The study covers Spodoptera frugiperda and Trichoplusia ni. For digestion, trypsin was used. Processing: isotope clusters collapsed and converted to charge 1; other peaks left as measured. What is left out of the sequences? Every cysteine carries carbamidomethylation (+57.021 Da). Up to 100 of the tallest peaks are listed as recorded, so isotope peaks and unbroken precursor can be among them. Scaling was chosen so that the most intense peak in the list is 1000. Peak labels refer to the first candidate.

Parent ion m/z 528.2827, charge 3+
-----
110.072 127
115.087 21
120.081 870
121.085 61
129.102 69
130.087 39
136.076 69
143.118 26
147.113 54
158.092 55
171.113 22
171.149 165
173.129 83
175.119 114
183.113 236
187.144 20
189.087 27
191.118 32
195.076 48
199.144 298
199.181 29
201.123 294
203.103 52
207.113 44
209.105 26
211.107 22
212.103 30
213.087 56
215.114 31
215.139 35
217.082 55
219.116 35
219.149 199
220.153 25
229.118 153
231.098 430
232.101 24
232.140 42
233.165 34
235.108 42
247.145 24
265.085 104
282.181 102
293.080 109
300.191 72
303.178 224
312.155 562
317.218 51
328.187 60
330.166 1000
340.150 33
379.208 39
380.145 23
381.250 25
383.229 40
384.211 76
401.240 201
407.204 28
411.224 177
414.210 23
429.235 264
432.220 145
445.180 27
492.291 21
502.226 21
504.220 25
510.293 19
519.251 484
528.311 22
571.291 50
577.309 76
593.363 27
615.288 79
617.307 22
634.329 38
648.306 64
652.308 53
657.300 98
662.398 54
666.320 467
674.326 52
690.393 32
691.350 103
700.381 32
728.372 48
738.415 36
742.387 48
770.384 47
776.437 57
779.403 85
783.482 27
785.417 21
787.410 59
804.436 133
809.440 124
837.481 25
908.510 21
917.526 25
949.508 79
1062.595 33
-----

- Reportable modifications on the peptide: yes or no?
  Nope.

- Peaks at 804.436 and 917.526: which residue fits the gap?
  The peaks are 113.090 apart, matching leucine or isoleucine (L/I) with residue mass 113.084.

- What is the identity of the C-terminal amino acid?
  It is arginine (R).

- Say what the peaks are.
  175.119 (y1 +R), 232.140 (y2 +G), 303.178 (y3 +A), 432.220 (y4 +E), 519.251 (y5 +S), 666.320 (y6 +F), 779.403 (y7 +I), 949.508 (y9 +GL), 1062.595 (y10 +L), 212.103 (b2 +NP), 634.329 (b6), 691.350 (b7 +G), 804.436 (b8 +L), 917.526 (b9 +I), 158.092 (y1-NH3), 215.114 (y2-NH3), 414.210 (y4-H2O), 502.226 (y5-NH3), 648.306 (y6-H2O), 195.076 (b2-NH3), 504.220 (b5-NH3), 617.307 (b6-NH3), 674.326 (b7-NH3), 787.410 (b8-NH3), 776.437 (a8), 379.208 (internal AHLG), 407.204 (internal PTAH), 577.309 (internal PTAHLG), 110.072 (immonium H), 120.081 (immonium F), 121.085 (immonium F isotope)

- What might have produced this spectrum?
  NPTAHLGLIFSEAGR
Confidence: high